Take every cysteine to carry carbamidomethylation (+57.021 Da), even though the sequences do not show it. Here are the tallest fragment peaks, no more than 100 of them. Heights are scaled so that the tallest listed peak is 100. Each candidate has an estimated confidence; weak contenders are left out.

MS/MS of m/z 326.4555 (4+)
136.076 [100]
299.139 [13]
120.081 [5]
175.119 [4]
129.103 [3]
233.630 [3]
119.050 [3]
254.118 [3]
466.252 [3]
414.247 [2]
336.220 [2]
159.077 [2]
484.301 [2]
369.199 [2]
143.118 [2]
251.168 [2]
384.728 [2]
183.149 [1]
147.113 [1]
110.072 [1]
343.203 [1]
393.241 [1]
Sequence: YKLLNGLAVRR
Match confidence: 90%
Elemental formula: C59H103N19O14 | Monoisotopic mass: 1301.7932 Da | Mass error: -0.2 ppm | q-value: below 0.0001 | Source protein: 40S ribosomal protein S3 (crp-10, Q7RV52) | Taxon: Neurospora crassa | Residues whose order the peaks leave open: Y1-L4, G6-L7, A8-R10
Peak labels: 136.076 [immonium Y] | 175.119 [y1] | 251.168 [y4²⁺] | 336.220 [y6²⁺] | 384.728 [y7-NH3²⁺] | 393.241 [y7²⁺] | 484.301 [y4-NH3]

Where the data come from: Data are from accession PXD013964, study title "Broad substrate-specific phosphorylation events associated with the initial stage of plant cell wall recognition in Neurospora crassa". Material from Neurospora crassa was analysed. The sample: strain: FGSC 2489; genotype: wild type; medium: Vogel's salts, pre-grown on 2% sucrose; treatment: D-galacturonic acid + L-rhamnose; dose: 1 mM each; time: 2 minute. Proteins were digested with trypsin. Spectra were acquired on Q Exactive.